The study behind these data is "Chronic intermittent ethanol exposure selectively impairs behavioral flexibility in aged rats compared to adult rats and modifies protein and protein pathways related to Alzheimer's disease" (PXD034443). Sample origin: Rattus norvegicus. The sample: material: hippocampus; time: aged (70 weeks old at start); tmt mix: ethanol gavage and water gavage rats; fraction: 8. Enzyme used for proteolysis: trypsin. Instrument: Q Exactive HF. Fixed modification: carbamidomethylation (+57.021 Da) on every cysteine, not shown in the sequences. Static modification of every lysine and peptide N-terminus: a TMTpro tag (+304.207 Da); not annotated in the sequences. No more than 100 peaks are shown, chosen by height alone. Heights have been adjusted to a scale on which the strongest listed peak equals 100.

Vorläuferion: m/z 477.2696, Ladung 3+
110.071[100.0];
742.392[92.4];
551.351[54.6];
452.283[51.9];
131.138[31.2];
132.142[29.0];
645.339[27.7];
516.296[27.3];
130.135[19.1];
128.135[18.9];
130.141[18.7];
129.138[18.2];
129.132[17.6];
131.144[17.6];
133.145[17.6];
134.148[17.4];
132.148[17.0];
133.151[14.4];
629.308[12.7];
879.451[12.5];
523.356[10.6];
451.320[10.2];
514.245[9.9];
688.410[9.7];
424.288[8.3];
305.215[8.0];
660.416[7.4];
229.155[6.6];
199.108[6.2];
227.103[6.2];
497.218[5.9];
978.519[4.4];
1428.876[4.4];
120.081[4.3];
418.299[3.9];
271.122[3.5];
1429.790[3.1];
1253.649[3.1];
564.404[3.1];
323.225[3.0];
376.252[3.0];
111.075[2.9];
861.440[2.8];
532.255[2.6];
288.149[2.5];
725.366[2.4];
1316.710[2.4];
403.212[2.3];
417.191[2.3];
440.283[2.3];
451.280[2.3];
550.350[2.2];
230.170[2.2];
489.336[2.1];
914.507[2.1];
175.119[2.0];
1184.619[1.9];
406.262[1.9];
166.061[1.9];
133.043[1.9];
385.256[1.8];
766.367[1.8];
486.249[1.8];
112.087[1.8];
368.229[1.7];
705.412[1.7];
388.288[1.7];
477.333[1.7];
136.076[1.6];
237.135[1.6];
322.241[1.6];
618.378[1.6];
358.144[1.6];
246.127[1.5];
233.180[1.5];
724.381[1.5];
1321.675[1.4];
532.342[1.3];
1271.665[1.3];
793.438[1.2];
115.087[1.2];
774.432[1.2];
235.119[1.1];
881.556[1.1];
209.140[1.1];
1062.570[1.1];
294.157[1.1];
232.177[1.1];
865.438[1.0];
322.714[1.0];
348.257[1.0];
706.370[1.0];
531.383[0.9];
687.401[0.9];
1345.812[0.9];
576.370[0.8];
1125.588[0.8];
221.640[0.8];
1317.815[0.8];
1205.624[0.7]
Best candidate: FVHPEMRPL
Certainty: secure
Also possible: none close
Chemical formula: C60[13C]7H105N15[15N]2O15S; Calculated monoisotopic mass: 1428.7872 Da; Intensity explained: 86%; Cleavages seen: 7 of 8; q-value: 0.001; Protein: Dedicator of cyto-kinesis 3 (Dock3, F1M4N6); Position in protein: 1603-1611; Taxon: Rattus norvegicus; Measured neutral mass: 1428.787 Da; Stretches of unproven order: P8-L9
Fragment assignments:
110.071 immonium H
742.392 y6
551.351 b2
452.283 b1
131.138 reporter ion
132.142 reporter ion
645.339 y5
516.296 y4
130.135 reporter ion
128.135 reporter ion
130.141 reporter ion
129.138 reporter ion
129.132 reporter ion
131.144 reporter ion
133.145 reporter ion
134.148 reporter ion
132.148 reporter ion
133.151 reporter ion
879.451 y7
523.356 a2
514.245 internal PEMR
688.410 b3
424.288 a1
305.215 cleaved tag
660.416 a3
229.155 y2
199.108 internal PE-28
227.103 internal PE
978.519 y8
120.081 immonium F
1429.790 p
111.075 immonium H+i
861.440 y7-18
288.149 internal MR
725.366 y6-17
417.191 internal EMR
914.507 b5
1184.619 b7-17
385.256 y3
112.087 immonium R-17
368.229 y3-17
237.135 internal VH
358.144 internal PEM
724.381 y6-18
235.119 internal HP
209.140 internal VH-28